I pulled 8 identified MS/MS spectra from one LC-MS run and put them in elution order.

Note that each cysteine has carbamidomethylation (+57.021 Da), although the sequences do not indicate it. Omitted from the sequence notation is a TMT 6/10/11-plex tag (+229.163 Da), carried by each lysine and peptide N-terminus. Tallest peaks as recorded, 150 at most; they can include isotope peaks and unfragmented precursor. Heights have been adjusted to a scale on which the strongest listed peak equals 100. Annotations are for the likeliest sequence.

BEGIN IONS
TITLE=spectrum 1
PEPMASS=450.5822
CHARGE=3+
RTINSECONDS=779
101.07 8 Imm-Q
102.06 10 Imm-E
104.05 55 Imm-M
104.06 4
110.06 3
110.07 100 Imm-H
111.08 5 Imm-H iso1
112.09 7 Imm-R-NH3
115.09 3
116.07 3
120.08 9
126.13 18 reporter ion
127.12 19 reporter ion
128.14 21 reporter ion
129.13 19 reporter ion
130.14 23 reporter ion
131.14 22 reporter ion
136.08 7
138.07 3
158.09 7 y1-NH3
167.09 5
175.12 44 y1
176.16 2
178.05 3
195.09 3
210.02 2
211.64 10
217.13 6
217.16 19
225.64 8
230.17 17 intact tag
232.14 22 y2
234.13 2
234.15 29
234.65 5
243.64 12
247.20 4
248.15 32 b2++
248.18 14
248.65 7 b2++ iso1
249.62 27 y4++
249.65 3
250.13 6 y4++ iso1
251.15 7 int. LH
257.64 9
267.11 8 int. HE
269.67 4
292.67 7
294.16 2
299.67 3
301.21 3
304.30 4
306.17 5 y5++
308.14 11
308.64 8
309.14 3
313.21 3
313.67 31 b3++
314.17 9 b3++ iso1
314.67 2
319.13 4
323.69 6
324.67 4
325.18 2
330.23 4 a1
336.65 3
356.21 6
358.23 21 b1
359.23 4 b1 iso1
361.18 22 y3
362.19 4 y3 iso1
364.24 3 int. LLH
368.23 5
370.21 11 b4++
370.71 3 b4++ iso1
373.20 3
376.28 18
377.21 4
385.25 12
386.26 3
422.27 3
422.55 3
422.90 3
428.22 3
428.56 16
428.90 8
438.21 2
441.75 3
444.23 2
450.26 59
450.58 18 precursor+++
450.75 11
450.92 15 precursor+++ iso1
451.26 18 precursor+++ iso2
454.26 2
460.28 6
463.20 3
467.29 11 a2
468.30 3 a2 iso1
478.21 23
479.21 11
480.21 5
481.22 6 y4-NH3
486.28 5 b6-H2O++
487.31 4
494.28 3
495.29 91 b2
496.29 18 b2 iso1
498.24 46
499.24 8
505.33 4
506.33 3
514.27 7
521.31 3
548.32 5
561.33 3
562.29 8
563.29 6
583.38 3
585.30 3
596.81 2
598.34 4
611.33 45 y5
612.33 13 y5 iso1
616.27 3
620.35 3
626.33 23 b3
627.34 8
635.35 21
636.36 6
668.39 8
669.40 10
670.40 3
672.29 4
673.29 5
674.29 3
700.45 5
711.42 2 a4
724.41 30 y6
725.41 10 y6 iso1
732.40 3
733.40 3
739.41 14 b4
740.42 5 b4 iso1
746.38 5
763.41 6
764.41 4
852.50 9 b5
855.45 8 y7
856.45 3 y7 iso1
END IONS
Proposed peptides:
1. QHMLLHEGR (confidence 0.99)
From protein: Hexosyltransferase (B3galt6, D3ZQC1)
Order taken from the database: none
Apparently also in the isolation window: M(+15.99)GAGLGHGMDR [z=3] - 478.21 is y4, 562.29 is b4, 672.29 is y6, 732.40 is b6

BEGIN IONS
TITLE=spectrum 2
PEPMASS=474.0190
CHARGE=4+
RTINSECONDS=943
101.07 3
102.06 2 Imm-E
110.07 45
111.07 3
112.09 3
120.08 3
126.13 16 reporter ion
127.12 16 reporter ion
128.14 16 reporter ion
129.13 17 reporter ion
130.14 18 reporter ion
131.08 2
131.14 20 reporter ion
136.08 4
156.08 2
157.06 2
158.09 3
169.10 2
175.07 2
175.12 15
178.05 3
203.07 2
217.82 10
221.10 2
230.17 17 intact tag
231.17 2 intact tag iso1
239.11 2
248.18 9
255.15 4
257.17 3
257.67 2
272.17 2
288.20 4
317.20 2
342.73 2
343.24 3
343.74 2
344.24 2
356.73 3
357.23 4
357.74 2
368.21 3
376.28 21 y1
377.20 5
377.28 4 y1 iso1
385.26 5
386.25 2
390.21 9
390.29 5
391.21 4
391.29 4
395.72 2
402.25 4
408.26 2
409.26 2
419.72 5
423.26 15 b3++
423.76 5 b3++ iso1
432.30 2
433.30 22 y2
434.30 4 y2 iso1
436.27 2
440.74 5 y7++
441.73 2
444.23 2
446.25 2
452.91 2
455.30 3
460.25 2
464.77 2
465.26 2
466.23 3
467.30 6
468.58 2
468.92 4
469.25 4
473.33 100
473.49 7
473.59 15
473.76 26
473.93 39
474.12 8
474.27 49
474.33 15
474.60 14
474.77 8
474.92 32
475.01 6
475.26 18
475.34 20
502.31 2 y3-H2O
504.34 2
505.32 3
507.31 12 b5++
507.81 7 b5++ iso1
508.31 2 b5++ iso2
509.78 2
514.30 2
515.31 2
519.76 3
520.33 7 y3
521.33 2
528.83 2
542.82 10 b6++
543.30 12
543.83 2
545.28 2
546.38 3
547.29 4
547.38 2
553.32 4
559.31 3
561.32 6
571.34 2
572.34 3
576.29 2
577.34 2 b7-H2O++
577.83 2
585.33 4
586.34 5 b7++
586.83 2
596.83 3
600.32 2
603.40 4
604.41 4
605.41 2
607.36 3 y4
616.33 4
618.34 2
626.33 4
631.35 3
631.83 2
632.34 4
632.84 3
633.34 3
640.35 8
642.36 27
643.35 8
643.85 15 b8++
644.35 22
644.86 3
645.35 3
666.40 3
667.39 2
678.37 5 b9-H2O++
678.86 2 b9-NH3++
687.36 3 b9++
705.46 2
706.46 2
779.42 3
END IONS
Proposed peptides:
1. EEKPAASDSSGK (confidence 0.99)
From protein: RCG52996, isoform CRA_a (Tfg, Q6AYR1)
Order taken from the database: E1-K3, P4-A5
Apparently also in the isolation window: SPETHGAELPR [z=3] - 175.12 is y1, 272.17 is y2, 385.26 is y3, 585.33 is y5, 642.36 is y6, 644.35 is b4, 779.42 is y7

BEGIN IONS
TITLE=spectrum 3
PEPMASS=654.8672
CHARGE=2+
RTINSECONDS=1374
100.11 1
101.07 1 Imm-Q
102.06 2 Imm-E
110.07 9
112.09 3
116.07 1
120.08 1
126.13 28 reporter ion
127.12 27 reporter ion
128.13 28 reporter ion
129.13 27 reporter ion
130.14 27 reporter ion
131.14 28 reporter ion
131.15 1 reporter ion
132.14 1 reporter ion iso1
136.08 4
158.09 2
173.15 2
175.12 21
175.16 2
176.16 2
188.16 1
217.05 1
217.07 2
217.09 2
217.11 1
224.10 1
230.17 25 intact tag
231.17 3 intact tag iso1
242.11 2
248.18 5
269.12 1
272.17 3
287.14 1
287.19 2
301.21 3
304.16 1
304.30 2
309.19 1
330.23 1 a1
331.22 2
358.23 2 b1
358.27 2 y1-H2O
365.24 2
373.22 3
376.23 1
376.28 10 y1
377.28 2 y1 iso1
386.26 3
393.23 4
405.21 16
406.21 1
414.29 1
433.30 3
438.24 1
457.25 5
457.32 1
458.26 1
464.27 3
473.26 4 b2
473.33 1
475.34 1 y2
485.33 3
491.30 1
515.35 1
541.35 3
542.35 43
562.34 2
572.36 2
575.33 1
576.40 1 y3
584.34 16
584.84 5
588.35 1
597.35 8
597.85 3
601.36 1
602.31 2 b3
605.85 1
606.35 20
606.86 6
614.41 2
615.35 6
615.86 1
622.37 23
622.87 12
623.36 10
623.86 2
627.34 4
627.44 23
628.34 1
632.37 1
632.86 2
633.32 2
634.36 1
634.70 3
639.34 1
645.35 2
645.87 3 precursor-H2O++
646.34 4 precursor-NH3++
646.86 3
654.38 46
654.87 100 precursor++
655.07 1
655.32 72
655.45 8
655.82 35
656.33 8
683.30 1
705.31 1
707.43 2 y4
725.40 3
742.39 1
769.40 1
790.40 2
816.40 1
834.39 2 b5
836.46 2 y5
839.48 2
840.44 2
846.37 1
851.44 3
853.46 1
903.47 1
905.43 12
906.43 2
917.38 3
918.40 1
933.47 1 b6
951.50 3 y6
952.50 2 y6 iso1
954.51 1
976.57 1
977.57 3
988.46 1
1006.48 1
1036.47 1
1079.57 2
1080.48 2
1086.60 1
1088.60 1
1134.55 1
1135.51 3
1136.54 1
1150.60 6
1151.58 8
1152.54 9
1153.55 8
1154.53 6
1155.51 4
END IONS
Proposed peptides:
1. QDEMTVK (confidence 0.90)
From protein: Fucose kinase (Fcsk, A0ABK0LNN2)
Order taken from the database: none
Apparently also in the isolation window: YAYYDTER [z=2] - 175.12 is y1, 304.16 is y2, 405.21 is y3, 627.34 is b3, 683.30 is y5, 790.40 is b4, 846.37 is y6, 905.43 is b5, 1006.48 is b6, 1135.51 is b7

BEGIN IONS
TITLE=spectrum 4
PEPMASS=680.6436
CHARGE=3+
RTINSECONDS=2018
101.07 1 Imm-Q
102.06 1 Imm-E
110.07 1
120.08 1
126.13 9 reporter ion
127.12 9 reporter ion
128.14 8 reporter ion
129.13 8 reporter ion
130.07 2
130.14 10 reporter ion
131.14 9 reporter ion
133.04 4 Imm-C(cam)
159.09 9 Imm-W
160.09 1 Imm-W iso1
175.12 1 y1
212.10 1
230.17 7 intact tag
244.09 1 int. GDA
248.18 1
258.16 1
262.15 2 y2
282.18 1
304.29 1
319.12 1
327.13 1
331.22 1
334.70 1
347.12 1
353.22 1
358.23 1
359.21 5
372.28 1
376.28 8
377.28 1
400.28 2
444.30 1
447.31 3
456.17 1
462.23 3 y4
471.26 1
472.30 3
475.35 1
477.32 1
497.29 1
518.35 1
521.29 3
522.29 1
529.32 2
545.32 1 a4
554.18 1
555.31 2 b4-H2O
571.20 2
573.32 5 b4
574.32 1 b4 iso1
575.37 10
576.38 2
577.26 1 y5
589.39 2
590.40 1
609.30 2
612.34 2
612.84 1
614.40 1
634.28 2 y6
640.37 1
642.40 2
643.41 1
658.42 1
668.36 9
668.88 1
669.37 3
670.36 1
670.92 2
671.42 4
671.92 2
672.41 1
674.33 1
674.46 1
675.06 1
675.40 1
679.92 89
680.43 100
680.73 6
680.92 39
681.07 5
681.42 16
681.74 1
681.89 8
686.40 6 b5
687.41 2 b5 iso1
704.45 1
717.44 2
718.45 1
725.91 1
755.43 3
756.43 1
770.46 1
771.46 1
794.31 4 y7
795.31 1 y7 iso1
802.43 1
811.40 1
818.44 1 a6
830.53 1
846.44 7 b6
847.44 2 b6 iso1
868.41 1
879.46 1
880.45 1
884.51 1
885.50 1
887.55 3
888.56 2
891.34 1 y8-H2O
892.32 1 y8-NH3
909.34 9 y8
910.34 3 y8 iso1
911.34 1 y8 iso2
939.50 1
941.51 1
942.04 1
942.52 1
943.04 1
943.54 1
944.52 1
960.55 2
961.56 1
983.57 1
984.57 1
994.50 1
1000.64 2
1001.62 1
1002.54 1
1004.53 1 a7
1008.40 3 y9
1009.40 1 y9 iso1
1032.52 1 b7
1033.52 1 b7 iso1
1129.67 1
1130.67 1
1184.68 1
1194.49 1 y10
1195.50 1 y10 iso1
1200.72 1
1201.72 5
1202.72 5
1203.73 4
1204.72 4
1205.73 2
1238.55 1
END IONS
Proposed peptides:
1. GQGTICWVDCGDAESR (confidence 0.99)
From protein: Protein disulfide-isomerase A5 (Pdia5, Q5I0H9)
Order taken from the database: G1-T4, A13-E14
Apparently also in the isolation window: EIGIQNVK [z=2] - 376.28 is y1, 472.30 is b2, 529.32 is b3, 589.39 is y3, 642.40 is b4, 717.44 is y4, 770.46 is b5, 830.53 is y5, 884.51 is b6, 887.55 is y6, 1000.64 is y7

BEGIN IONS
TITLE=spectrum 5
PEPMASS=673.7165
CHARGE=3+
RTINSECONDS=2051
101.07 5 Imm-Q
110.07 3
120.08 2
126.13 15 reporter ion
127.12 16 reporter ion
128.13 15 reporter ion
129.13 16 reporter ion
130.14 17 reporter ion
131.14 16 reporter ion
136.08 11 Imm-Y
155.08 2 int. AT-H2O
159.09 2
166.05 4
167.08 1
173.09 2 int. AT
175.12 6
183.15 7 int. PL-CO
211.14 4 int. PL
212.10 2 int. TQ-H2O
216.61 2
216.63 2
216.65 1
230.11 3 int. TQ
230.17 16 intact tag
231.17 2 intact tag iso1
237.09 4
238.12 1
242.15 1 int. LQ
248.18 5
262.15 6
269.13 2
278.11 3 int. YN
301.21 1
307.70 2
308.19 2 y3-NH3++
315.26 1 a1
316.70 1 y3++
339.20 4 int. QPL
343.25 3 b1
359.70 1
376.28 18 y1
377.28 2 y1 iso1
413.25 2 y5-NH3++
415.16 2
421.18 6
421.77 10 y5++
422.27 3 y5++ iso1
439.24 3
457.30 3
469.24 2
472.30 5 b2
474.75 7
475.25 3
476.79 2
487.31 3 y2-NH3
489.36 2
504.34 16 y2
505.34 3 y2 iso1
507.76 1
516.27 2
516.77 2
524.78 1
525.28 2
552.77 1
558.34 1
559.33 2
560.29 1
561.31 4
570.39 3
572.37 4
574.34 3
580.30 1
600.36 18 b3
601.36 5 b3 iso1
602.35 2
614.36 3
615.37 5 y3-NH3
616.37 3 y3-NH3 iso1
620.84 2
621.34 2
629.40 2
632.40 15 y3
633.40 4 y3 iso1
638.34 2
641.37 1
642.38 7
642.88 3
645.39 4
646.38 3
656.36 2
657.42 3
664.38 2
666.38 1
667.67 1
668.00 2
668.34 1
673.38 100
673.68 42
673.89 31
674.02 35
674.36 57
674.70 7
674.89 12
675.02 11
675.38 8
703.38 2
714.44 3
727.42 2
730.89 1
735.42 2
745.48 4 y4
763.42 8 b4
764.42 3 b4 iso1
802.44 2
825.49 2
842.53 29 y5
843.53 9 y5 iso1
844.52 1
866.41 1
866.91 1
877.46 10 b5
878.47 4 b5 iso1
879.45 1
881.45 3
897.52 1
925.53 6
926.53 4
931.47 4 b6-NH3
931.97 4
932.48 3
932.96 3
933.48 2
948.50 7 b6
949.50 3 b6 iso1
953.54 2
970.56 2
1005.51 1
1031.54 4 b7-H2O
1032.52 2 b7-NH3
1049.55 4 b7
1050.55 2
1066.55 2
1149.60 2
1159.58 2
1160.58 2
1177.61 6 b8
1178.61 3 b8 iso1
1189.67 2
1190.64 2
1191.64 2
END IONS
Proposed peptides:
1. IEQYNATQPLQQK (confidence 0.99)
Order taken from the database: none

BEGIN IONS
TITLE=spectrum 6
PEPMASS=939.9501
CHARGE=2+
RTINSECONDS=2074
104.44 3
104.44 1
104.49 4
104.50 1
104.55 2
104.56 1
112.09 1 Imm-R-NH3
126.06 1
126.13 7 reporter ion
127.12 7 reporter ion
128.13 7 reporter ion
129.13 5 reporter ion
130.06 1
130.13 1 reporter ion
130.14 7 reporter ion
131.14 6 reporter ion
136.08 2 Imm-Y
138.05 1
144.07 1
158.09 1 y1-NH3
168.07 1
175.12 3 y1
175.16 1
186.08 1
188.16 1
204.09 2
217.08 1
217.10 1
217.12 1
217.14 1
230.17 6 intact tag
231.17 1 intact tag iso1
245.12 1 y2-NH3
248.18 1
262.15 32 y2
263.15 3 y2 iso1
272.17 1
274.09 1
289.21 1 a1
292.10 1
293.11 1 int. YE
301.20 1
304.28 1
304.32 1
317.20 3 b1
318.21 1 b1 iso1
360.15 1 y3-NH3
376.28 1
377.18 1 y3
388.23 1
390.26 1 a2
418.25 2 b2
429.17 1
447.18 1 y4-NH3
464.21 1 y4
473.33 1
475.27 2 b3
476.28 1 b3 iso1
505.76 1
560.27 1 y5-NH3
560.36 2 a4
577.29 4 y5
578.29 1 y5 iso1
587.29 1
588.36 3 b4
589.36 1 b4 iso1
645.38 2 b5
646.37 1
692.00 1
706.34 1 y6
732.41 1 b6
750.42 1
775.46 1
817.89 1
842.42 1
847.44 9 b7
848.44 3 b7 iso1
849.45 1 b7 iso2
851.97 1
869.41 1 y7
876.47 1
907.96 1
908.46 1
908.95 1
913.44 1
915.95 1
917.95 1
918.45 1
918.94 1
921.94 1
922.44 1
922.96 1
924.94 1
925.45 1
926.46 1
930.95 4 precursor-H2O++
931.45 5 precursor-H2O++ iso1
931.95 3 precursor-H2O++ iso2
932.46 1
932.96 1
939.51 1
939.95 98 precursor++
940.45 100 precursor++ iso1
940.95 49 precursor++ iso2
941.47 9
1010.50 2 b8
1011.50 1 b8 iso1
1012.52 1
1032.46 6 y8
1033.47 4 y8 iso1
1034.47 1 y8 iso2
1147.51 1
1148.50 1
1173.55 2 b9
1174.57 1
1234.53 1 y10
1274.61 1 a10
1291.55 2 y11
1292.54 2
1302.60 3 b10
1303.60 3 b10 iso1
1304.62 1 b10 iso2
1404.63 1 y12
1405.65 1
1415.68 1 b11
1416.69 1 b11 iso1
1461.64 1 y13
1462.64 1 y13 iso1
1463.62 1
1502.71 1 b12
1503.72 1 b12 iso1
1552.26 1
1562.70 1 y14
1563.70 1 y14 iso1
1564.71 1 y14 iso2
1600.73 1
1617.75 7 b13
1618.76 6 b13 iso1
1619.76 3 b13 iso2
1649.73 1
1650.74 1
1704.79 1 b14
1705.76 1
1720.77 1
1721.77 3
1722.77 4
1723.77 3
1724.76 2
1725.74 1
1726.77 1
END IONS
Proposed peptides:
1. STGLGSDYYELSDSR (confidence 0.99)
From protein: Microtubule-associated protein 2 (Map2, P15146)
Order taken from the database: none

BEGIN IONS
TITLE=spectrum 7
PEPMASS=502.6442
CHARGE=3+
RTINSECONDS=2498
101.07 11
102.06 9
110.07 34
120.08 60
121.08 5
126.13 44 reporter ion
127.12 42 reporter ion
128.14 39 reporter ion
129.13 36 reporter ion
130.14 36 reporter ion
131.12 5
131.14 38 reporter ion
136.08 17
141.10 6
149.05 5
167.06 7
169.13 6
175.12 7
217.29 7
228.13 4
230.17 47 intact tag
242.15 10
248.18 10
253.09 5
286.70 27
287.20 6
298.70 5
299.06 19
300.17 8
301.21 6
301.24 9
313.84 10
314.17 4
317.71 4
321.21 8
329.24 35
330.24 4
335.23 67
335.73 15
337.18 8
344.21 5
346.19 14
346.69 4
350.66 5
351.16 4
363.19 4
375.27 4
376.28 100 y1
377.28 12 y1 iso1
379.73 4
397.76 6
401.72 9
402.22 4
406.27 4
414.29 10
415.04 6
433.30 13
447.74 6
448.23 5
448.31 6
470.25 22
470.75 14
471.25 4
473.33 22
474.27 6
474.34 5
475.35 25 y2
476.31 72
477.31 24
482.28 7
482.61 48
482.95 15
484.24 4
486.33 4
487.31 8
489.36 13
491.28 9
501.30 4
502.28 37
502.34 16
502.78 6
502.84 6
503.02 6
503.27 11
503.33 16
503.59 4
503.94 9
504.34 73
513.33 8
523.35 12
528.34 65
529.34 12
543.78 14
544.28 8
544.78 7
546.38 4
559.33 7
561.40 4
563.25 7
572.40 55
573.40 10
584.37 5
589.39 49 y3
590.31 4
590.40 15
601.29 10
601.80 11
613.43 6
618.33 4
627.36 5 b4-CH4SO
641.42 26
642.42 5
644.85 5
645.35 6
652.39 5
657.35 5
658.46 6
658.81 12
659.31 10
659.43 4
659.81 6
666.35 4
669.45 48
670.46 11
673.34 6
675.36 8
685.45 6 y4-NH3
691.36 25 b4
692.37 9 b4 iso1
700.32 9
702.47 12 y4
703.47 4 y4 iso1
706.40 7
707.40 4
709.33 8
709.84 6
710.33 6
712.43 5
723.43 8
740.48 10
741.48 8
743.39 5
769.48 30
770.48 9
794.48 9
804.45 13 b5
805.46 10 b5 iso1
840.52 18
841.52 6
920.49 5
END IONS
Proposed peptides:
1. M(+15.99)VNTLLNVK (confidence 0.98)
From protein: D-aminoacyl-tRNA deacylase 2 (Dtd2, A6HBI1)
Order taken from the database: M1-T4

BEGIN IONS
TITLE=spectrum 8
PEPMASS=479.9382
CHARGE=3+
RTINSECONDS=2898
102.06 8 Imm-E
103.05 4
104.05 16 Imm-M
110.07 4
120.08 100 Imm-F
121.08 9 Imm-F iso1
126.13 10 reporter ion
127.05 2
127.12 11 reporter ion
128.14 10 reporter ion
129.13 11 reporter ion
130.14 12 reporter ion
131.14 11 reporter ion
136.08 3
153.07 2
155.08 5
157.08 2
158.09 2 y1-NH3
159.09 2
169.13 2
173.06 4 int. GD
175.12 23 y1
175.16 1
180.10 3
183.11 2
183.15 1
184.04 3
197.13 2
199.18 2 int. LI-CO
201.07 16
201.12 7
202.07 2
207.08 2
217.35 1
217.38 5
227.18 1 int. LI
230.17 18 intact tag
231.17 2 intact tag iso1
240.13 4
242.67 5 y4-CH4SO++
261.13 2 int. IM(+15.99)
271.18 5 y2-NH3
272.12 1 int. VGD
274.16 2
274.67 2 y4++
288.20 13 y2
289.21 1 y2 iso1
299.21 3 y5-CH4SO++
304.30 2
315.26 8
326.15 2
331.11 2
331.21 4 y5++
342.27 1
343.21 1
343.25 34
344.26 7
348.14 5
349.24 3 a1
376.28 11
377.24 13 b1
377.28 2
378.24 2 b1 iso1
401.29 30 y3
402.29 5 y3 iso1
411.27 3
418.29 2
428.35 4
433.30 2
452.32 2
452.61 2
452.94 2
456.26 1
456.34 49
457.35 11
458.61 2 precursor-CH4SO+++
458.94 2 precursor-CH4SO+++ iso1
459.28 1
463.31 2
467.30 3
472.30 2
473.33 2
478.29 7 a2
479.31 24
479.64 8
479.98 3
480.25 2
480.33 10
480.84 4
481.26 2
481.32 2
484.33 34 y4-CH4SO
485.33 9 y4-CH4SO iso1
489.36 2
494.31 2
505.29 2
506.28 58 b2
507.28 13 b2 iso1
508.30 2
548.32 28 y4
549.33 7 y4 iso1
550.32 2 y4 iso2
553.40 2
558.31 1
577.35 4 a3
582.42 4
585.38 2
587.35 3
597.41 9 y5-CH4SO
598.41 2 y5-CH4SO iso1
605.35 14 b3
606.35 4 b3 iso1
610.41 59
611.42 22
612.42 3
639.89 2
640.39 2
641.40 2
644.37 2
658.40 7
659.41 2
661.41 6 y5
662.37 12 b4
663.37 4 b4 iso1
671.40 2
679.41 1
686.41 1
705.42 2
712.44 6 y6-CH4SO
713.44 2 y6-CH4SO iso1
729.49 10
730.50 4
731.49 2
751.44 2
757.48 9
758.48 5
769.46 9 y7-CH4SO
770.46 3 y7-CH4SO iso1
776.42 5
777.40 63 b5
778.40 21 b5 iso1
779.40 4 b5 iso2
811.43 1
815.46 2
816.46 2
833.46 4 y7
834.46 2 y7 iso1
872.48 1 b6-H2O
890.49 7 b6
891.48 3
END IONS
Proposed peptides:
1. FEVGDIM(+15.99)LIR (confidence 0.99)
From protein: Purine nucleoside phosphorylase (Pnp, P85973)
Order taken from the database: none

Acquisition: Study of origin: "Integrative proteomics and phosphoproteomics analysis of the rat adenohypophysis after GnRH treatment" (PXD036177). In terms of species, the sample is from Rattus norvegicus. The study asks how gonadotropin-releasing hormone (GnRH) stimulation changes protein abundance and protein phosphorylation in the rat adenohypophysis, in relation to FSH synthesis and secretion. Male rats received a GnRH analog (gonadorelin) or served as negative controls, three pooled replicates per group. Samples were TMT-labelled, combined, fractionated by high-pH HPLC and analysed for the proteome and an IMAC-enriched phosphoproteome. Sample details: material: adenohypophysis; multiplexed conditions: negative control and GnRH (gonadorelin) treated. Proteolytic enzyme: trypsin. How were the spectra acquired? On Q Exactive HF, using HCD.